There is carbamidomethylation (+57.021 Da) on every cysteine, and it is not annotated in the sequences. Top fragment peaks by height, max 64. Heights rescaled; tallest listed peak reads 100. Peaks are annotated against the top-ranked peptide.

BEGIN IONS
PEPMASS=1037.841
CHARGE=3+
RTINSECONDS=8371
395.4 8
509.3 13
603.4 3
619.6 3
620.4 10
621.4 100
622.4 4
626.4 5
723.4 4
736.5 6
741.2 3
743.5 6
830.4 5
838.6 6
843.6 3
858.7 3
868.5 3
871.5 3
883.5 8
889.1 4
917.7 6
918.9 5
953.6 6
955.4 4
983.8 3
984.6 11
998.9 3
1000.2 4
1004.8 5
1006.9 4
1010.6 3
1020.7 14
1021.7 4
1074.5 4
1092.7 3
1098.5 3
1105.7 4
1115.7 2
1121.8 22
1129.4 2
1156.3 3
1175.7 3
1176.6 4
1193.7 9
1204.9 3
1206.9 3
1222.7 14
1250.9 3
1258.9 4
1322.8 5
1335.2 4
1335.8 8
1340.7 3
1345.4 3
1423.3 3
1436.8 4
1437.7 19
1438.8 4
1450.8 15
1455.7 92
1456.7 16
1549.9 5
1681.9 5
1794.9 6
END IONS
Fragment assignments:
m/z 743.5: y7+
m/z 871.5: y8+ +Q
m/z 1105.7: y10+ +AY
m/z 1206.9: y11+ +T
m/z 1335.8: y12+ +E
m/z 1436.8: y13+ +T
m/z 1549.9: y14+ +L
m/z 917.7: b8+
m/z 838.6: b15++
m/z 889.1: b16++ +T
m/z 953.6: b17++ +E
m/z 1450.8: y26-H2O++
m/z 1340.7: b12-H2O+
Match: GK(+8)ENAFFDPNTEM(ox)GLTETAYQFTAGVLK(+8)
Assignment confidence: leaning
Observed mass: 3110.501 Da

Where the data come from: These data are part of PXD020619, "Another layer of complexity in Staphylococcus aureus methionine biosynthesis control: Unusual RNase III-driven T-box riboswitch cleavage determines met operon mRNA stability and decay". Sample from Staphylococcus aureus subsp. aureus str. Newman. Enzymatic digestion was performed using trypsin. Precursor fragmentation: CID. Fragment m/z values are accurate only to about 0.5.